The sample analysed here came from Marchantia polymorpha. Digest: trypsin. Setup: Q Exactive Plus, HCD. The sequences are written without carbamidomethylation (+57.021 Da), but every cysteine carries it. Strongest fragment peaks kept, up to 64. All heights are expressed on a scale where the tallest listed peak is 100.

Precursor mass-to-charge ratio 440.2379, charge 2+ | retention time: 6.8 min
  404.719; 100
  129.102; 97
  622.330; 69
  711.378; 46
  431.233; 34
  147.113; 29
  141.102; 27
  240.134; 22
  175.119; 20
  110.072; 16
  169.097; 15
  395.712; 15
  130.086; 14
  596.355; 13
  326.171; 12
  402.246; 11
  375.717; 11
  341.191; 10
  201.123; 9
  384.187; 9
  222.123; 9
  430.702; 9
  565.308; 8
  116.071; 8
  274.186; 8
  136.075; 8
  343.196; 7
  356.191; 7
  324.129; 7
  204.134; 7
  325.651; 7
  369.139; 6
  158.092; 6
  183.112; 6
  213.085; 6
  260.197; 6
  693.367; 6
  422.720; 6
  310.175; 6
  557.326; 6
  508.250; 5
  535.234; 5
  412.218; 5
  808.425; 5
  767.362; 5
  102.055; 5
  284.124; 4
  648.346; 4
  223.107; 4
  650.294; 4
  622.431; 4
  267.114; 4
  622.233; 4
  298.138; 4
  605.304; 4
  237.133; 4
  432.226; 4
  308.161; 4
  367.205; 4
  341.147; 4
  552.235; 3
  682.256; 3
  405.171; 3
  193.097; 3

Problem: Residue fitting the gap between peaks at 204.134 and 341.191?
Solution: Taking the difference yields 137.057, in agreement with histidine (H), residue mass 137.059.

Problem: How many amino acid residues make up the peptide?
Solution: Length: 9 residues.

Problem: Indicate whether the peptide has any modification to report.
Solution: Yes. Modification(s): deamidation on N3.

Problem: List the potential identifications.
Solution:
1. APN[Deamidated]GVVHGK - 0.99

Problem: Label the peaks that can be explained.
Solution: 147.113 [y1+], 204.134 [y2+], 341.191 [y3+], 596.355 [y6+], 711.378 [y7+], 356.191 [y7++], 808.425 [y8+], 404.719 [y8++], 169.097 [b2+], 284.124 [b3+], 341.147 [b4+], 129.102 [y1-H2O+], 130.086 [y1-NH3+], 141.102 [a2+], 431.233 [precursor-H2O++], 213.085 [internal PN[Deamidated]], 237.133 [internal VH], 605.304 [internal PN[Deamidated]GVVH], 110.072 [immonium H]

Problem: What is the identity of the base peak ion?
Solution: The signal at m/z 404.719 is annotated y8++: the last 8 residues (PNGVVHGK), charge 2+.

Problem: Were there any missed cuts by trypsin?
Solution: Zero.

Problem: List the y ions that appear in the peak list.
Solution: y1, y2, y3, y6, y7 and y8.